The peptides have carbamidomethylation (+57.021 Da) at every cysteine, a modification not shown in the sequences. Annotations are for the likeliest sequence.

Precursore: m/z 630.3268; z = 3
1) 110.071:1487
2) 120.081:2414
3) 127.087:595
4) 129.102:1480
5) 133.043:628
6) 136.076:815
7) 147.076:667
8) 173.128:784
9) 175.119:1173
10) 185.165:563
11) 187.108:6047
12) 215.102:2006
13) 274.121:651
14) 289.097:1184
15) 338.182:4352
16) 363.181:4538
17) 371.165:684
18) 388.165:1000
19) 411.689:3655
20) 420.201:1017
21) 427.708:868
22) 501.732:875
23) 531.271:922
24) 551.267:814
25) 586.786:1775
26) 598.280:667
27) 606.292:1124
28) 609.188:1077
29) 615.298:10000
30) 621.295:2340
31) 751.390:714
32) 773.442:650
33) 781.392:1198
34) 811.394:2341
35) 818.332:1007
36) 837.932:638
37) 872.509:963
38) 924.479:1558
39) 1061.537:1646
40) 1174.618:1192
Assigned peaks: 175.119 (y1 +R) | 338.182 (y2 +Y) | 811.394 (y7) | 924.479 (y8 +L) | 1061.537 (y9 +H) | 531.271 (y9²⁺) | 1174.618 (y10 +L) | 781.392 (y13²⁺ +CQV) | 837.932 (y14²⁺ +I) | 215.102 (b2 +DV) | 187.108 (a2) | 388.165 (int. CQV) | 110.071 (immonium H) | 133.043 (immonium C(cam)) | 136.076 (immonium Y)
ID: DVICQVLHLGTVTDYR
Confidence: 99%
Alternatives: none
Modifications: only the fixed ones; Calculated monoisotopic mass: 1887.9513 Da; Share of listed intensity explained: 40%; Backbone bonds with an ion: 8 of 15; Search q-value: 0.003; Taxon: Bos taurus; Observed mass: 1887.959 Da; Order not shown by the fragments: D1-V2, C4-V6, G10-D14

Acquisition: The sample originates from Bos taurus. Sample conditions: material: rod outer segment membranes. Digestion: trypsin. Spectra were recorded on Orbitrap Exploris 480 using HCD fragmentation.